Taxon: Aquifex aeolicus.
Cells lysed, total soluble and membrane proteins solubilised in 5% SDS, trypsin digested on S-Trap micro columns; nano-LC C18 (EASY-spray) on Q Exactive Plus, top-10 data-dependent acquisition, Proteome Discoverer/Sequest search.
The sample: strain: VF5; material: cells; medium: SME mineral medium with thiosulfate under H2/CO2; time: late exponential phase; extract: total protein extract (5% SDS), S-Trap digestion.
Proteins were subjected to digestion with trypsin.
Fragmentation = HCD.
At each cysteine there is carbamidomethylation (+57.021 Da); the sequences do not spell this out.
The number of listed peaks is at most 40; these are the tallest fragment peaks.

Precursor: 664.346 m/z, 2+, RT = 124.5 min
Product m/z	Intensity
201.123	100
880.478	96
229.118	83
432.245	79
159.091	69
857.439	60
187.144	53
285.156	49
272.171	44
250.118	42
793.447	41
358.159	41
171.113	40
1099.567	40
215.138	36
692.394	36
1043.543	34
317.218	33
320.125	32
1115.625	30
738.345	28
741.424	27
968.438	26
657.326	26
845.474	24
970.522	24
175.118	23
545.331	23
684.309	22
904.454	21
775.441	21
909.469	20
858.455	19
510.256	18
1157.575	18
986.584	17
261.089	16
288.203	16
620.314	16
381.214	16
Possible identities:
1) VEEISIFEAYK: 0.90
Modifications: none
Calculated mass: 1326.6707 Da
Matched intensity: 28%
Taxon: Aquifex aeolicus
Order not shown by the fragments: V1-E2, S5-I6, A9-K11
Marked peaks:
201.12,a2
229.12,b2
857.44,y7
358.16,b3
1099.57,y9
657.33,y5
970.52,y8
510.26,y4
381.21,y3